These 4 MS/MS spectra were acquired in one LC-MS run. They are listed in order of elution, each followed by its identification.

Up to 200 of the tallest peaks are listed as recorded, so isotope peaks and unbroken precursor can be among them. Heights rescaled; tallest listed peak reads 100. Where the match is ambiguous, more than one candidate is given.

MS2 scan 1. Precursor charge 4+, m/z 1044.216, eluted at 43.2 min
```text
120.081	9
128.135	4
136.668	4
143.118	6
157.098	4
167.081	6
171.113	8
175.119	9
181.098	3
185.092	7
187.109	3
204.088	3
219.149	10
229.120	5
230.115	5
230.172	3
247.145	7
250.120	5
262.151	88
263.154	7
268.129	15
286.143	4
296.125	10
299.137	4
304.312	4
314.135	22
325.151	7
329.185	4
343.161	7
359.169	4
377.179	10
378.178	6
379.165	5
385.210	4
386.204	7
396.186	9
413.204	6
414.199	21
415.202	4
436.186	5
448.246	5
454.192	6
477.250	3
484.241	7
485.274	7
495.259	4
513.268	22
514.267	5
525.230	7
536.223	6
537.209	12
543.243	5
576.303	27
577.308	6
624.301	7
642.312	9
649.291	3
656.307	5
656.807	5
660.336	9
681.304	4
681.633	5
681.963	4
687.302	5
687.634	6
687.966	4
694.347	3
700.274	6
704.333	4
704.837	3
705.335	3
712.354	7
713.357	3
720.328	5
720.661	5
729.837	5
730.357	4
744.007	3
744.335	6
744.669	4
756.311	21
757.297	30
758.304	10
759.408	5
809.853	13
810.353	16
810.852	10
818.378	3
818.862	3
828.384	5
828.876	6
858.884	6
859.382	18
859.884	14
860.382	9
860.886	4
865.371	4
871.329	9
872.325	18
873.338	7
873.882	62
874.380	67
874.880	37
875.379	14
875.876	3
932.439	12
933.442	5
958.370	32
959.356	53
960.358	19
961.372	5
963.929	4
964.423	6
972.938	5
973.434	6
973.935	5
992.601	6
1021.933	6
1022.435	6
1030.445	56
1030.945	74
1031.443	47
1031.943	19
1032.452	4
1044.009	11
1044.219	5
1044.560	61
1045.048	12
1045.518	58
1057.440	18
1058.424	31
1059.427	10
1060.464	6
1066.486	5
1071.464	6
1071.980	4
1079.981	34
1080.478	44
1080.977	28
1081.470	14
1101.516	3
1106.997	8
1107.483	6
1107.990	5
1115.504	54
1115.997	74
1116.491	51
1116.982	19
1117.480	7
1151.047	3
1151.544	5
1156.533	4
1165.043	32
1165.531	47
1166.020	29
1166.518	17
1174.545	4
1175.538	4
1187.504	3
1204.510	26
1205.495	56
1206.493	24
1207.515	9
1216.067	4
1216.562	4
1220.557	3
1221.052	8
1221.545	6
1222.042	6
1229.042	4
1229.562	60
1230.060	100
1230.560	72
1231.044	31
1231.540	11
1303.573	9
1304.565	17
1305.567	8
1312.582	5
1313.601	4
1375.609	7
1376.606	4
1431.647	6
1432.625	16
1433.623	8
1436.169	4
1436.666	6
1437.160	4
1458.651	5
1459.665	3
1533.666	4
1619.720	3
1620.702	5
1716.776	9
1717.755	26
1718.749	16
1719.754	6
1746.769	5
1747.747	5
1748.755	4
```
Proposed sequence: [TMT6plex]-SMQPGSDQNHFC[Carbamidomethyl]QPTDVAVEPSTGAVFVSDGYC[Carbamidomethyl]NSR (90%)
Ions assigned: 175.119 y1, 262.151 y2, 536.223 y4, 756.311 y6, 871.329 y7, 958.370 y8, 1057.440 y9, 1204.510 y10, 1303.573 y11, 1431.647 y13, 1619.720 y15, 810.353 y15++, 1716.776 y16, 858.884 y16++, 448.246 b2, 576.303 b3, 932.439 b7, 1174.545 b9, 656.307 b10++, 1458.651 b11, 729.837 b11++, 809.853 b12++, 1746.769 b13, 873.882 b13++, 972.938 b15++, 1030.445 b16++, 1079.981 b17++, 1115.504 b18++, 1165.043 b19++, 1229.562 b20++, 1436.169 b25++, 359.169 y3-NH3, 1187.504 y10-NH3, 712.354 b5-H2O, 1156.533 b9-H2O, 865.371 b13-NH3++, 963.929 b15-H2O++, 964.423 b15-NH3++, 1021.933 b16-NH3++, 1071.464 b17-NH3++, 1106.997 b18-NH3++, 1220.557 b20-H2O++, 1221.052 b20-NH3++, 1312.582 b22-H2O++, 1044.219 precursor++++, 143.118 internal VA-CO, 157.098 internal PS-CO, 167.081 internal PS-H2O, 171.113 internal VA, 185.092 internal PS, 187.109 internal VS, 219.149 internal VF-CO, 229.120 internal VE, 230.115 internal TGA, 247.145 internal VF, 286.143 internal DVA, 296.125 internal PTD-H2O, 314.135 internal PTD, 329.185 internal TGAV, 343.161 internal PSTG, 385.210 internal DVAV, 413.204 internal PTDV, 414.199 internal PSTGA, 484.241 internal PTDVA, 513.268 internal PSTGAV, 120.081 imm(F), 230.172 intact tag, 128.135 reporter, 263.154 y2 isotope, 415.202 internal PSTGA isotope, 514.267 internal PSTGAV isotope, 577.308 b3 isotope, 656.807 b10++ isotope, 713.357 b5-H2O isotope, 810.852 y15++ isotope, 874.380 b13++ isotope, 874.880 b13++ 2nd isotope, 875.379 b13++ 3rd isotope, 933.442 b7 isotope, 973.434 b15++ isotope, 973.935 b15++ 2nd isotope, 1022.435 b16-NH3++ isotope, 1030.945 b16++ isotope, 1031.443 b16++ 2nd isotope, 1031.943 b16++ 3rd isotope, 1080.478 b17++ isotope, 1080.977 b17++ 2nd isotope, 1081.470 b17++ 3rd isotope, 1115.997 b18++ isotope, 1116.491 b18++ 2nd isotope, 1221.545 b20-NH3++ isotope, 1222.042 b20-NH3++ 2nd isotope, 1230.060 b20++ isotope, 1230.560 b20++ 2nd isotope, 1436.666 b25++ isotope, 1437.160 b25++ 2nd isotope, 1459.665 b11 isotope

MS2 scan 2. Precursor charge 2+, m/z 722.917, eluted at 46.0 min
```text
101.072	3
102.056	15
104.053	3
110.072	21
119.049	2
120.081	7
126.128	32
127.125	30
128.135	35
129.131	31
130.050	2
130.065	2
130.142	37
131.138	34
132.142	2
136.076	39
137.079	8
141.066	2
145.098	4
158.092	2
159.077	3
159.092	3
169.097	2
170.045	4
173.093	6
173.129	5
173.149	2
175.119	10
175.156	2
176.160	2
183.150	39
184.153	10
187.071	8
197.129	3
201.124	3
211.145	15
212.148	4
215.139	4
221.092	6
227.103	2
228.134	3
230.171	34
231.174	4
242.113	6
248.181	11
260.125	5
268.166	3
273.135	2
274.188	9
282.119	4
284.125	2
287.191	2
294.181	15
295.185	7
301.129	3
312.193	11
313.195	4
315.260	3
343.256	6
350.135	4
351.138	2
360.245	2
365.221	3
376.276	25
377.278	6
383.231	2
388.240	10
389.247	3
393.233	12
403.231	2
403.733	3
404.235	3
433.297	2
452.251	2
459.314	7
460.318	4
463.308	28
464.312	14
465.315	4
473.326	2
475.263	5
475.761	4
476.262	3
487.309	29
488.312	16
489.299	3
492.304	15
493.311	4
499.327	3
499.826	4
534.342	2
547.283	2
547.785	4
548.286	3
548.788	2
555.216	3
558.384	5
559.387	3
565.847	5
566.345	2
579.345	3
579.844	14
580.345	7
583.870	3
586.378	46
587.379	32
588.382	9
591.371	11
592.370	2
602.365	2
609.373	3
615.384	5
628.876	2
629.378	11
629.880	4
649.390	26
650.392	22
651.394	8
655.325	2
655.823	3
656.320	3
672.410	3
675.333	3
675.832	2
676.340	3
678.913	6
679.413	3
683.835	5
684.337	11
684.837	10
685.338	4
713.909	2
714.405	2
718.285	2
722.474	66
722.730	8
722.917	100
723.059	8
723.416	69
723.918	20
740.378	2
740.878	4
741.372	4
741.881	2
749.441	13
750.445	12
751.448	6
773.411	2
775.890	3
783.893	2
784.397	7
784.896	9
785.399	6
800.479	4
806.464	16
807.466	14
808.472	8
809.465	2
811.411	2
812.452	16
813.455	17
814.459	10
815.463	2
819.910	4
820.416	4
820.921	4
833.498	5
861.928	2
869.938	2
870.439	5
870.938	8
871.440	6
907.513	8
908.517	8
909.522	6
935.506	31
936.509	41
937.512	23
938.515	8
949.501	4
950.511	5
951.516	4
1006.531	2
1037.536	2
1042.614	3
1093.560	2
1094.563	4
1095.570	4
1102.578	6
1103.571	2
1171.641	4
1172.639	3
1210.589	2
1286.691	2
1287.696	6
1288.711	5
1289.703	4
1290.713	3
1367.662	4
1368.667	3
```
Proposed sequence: [TMT6plex]-LSLEQLEEVR (90%)
Ions assigned: 175.119 y1, 274.188 y2, 403.231 y3, 773.411 y6, 1102.578 y9, 343.256 b1, 672.410 b4, 800.479 b5, 1042.614 b7, 1171.641 b8, 158.092 y1-NH3, 315.260 a1, 713.909 precursor-H2O++, 722.917 precursor++, 101.072 imm(Q), 102.056 imm(E), 230.171 intact tag, 126.128 reporter, 127.125 reporter, 128.135 reporter, 129.131 reporter, 130.142 reporter, 131.138 reporter, 132.142 reporter isotope, 231.174 intact tag isotope, 714.405 precursor-H2O++ isotope, 723.416 precursor++ isotope, 723.918 precursor++ 2nd isotope, 1172.639 b8 isotope

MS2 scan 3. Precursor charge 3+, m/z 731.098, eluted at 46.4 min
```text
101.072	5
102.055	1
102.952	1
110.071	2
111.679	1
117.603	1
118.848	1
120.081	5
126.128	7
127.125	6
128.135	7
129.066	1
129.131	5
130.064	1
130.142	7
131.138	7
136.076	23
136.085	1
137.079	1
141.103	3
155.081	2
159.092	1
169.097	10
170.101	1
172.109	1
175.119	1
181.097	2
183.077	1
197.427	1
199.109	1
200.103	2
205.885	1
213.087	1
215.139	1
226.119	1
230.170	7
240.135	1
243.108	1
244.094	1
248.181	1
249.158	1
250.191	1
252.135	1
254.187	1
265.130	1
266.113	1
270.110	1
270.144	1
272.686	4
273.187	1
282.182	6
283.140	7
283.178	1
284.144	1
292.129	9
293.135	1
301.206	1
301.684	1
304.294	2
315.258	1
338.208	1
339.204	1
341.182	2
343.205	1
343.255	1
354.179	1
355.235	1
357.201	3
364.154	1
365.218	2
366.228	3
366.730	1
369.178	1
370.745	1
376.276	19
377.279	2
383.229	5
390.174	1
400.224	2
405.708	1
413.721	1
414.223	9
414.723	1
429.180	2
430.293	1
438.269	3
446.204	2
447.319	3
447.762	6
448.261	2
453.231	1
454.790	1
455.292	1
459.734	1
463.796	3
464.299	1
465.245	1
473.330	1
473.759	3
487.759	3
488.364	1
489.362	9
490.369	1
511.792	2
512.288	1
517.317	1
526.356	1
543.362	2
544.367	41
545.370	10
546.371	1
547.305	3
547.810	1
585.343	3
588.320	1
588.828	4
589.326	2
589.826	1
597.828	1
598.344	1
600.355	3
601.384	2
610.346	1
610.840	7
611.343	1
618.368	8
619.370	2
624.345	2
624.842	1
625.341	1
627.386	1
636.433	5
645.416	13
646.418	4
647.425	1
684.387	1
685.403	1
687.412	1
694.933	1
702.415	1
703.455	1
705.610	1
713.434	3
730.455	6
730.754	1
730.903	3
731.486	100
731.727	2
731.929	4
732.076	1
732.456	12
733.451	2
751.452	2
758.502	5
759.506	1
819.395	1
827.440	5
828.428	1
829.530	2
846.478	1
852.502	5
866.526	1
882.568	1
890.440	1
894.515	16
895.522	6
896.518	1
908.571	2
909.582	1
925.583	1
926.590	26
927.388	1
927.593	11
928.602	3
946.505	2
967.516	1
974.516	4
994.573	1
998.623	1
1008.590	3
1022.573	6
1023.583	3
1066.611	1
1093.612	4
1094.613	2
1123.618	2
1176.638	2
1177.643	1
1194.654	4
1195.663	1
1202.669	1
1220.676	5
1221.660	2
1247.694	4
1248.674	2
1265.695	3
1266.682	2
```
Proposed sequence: [TMT6plex]-ISSTLYQATAPALTPAK[TMT6plex] (99%)
Ions assigned: 376.276 y1, 447.319 y2, 544.367 y3, 272.686 y3++, 645.416 y4, 758.502 y5, 829.530 y6, 926.590 y7, 463.796 y7++, 343.255 b1, 430.293 b2, 517.317 b3, 618.368 b4, 894.515 b6, 1022.573 b7, 1093.612 b8, 1194.654 b9, 1265.695 b10, 526.356 y3-H2O, 370.745 y5-H2O++, 908.571 y7-H2O, 454.790 y7-H2O++, 600.355 b4-H2O, 713.434 b5-H2O, 1176.638 b9-H2O, 1247.694 b10-H2O, 1248.674 b10-NH3, 315.258 a1, 994.573 a7, 141.103 internal AP-CO, 169.097 internal AP, 172.109 internal QA-CO, 181.097 internal TP-H2O, 199.109 internal TP, 200.103 internal QA, 215.139 internal TL, 240.135 internal APA, 252.135 internal TAP-H2O, 270.144 internal TAP, 282.182 internal PAL, 292.129 internal YQ, 341.182 internal ATAP, 383.229 internal PALT, 101.072 imm(Q), 136.076 imm(Y), 230.170 intact tag, 126.128 reporter, 127.125 reporter, 128.135 reporter, 129.131 reporter, 130.142 reporter, 131.138 reporter, 137.079 imm(Y) isotope, 170.101 internal AP isotope, 273.187 y3++ isotope, 293.135 internal YQ isotope, 377.279 y1 isotope, 455.292 y7-H2O++ isotope, 464.299 y7++ isotope, 545.370 y3 isotope, 546.371 y3 2nd isotope, 619.370 b4 isotope, 646.418 y4 isotope, 647.425 y4 2nd isotope, 759.506 y5 isotope, 895.522 b6 isotope, 896.518 b6 2nd isotope, 909.582 y7-H2O isotope, 927.593 y7 isotope, 928.602 y7 2nd isotope, 1023.583 b7 isotope, 1094.613 b8 isotope, 1177.643 b9-H2O isotope, 1195.663 b9 isotope

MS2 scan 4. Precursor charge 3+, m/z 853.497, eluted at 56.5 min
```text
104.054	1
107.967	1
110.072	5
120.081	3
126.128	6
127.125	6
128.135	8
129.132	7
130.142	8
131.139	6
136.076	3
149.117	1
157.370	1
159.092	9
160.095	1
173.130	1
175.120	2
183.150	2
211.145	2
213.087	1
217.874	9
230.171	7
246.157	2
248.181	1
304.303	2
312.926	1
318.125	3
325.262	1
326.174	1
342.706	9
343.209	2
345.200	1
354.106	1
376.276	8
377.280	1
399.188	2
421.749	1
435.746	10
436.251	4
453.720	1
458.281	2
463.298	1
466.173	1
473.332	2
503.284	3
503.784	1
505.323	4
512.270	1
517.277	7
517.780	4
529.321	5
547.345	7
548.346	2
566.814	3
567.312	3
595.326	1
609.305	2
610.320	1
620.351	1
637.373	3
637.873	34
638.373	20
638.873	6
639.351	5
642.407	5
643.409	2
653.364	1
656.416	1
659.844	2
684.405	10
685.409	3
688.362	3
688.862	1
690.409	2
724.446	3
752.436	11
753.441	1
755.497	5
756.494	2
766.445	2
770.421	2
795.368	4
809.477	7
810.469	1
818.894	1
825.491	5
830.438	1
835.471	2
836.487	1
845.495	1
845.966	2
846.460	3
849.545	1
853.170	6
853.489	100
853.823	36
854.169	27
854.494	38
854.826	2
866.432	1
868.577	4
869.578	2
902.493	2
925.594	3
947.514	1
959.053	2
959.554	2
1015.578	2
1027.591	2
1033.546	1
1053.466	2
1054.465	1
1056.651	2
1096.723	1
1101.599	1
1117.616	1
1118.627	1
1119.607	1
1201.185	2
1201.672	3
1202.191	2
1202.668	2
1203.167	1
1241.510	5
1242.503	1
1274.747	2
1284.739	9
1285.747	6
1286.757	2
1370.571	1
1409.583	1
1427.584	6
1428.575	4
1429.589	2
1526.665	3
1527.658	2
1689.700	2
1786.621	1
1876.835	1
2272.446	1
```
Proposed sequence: [TMT6plex]-DLAILLGMLDPAEK[TMT6plex]DEK[TMT6plex] (99%)
Ions assigned: 376.276 y1, 505.323 y2, 620.351 y3, 1274.747 y7, 637.873 y7++, 845.966 y11++, 902.493 y12++, 959.053 y13++, 1015.578 y14++, 345.200 b1, 458.281 b2, 529.321 b3, 642.407 b4, 755.497 b5, 868.577 b6, 925.594 b7, 1056.651 b8, 1284.739 b10, 1027.591 b15++, 326.174 internal LDP, 104.054 imm(M), 230.171 intact tag, 126.128 reporter, 127.125 reporter, 128.135 reporter, 129.132 reporter, 130.142 reporter, 131.139 reporter, 377.280 y1 isotope, 638.373 y7++ isotope, 638.873 y7++ 2nd isotope, 643.409 b4 isotope, 756.494 b5 isotope, 846.460 y11++ isotope, 869.578 b6 isotope, 959.554 y13++ isotope, 1285.747 b10 isotope, 1286.757 b10 2nd isotope
Apparently also in the isolation window: [TMT6plex]-AFVHWYVGEGMEEGEFSEAR, 3+, precursor 853.73. Ions: 175.120 y1, 246.157 y2, 547.345 b3, 609.305 y5, 684.405 b4, 795.368 y7, 1033.546 b6, 1370.571 y12, 1427.584 y13

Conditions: The sample was sourced from Rattus norvegicus. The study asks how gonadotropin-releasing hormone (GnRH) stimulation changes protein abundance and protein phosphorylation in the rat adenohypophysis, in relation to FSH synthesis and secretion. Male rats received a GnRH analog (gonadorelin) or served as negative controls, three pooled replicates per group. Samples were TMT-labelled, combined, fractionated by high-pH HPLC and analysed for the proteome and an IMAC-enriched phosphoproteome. Sample details: material: adenohypophysis; multiplexed conditions: negative control and GnRH (gonadorelin) treated. The protease used was trypsin. Mass spectrometer Q Exactive HF, fragmentation HCD.